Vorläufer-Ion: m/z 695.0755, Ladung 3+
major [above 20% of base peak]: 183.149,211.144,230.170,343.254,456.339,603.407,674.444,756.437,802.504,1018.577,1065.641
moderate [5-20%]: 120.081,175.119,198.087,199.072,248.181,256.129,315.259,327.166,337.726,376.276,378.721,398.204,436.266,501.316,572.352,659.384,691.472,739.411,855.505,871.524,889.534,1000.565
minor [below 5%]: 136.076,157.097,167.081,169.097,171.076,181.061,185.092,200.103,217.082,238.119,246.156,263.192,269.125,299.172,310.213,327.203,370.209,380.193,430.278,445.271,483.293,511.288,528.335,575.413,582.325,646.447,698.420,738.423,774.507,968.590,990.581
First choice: (tmt)-ILFAQSEPLVPSAAALAR (confidence 0.99)
Modified residues: a TMT 6/10/11-plex tag on the N-terminus
Molecular formula: C93[13C]4H160N23[15N]O26
Theoretical neutral mass: 2082.2040 Da
Mass error: +0.3 ppm
Intensity explained: 87%
Bond coverage: 16 of 17
Protein: Protein FAM83H (FAM83H, Q6ZRV2)
Protein positions: 276-293
Neutral mass: 2082.205 Da
Order taken from the database: A15-L16
Ion assignments:
756.44 → y8
603.41 → b3
674.44 → b4
1065.64 → y11
211.14 → internal-PL
456.34 → b2
183.15 → internal-PL-CO
230.17 → whole tag
343.25 → b1
1018.58 → b7
802.50 → b5
175.12 → y1
659.38 → y7
120.08 → imm(F)
871.52 → b6-H2O
855.51 → y9
889.53 → b6
398.20 → internal-PSAAA
572.35 → y6
315.26 → a1
256.13 → internal-PSA
327.17 → internal-PSAA
378.72 → y8++
1000.57 → b7-H2O
501.32 → y5
199.07 → internal-SE-H2O
739.41 → y8-NH3
238.12 → internal-PSA-H2O
646.45 → a4
990.58 → a7
511.29 → internal-PSAAAL
310.21 → internal-PLV
738.42 → y8-H2O
217.08 → internal-SE
774.51 → a5
430.28 → y4
185.09 → internal-PS
167.08 → internal-PS-H2O
575.41 → a3
968.59 → y10
200.10 → internal-AQ
370.21 → y8-NH3++
157.10 → internal-PS-CO
246.16 → y2
327.20 → internal-AAAL

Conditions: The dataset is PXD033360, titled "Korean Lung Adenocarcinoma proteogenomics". Sample organism: Homo sapiens. Sample conditions: material: lung tissue; clinical group: never-smoker lung adenocarcinoma without EGFR or ALK alteration; extract: tryptic peptides, high-pH reversed-phase fraction, global proteome; fraction: 24. The protein sample was treated with trypsin for digestion. Acquisition: HCD on Q Exactive.